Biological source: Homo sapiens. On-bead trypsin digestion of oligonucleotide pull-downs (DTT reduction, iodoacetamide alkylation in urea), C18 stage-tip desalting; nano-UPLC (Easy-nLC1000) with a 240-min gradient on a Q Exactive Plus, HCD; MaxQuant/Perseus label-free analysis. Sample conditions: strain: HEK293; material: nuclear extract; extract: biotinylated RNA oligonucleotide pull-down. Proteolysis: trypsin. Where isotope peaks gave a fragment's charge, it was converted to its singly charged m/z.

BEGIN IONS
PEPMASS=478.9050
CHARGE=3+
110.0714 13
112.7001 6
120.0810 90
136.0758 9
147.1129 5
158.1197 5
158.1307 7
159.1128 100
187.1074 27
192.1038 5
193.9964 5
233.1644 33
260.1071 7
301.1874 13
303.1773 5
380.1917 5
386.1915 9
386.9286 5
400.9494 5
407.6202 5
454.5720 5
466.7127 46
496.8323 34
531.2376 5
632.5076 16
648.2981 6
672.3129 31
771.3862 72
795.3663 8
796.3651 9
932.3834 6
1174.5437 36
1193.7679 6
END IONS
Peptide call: FLLEHFTDEQR
P(correct): 0.99
PTMs: none
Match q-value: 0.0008
Species: Homo sapiens
Order taken from the database: F1-L2, T7-E9, Q10-R11
Ion assignments:
- imm(F), 120.0810
- y7++, 466.7127
- y9, 1174.5437
- a2, 233.1644
- imm(H), 110.0714
- y6, 795.3663
- y5, 648.2981
- y8++, 531.2376
- int LEH, 380.1917
- y2, 303.1773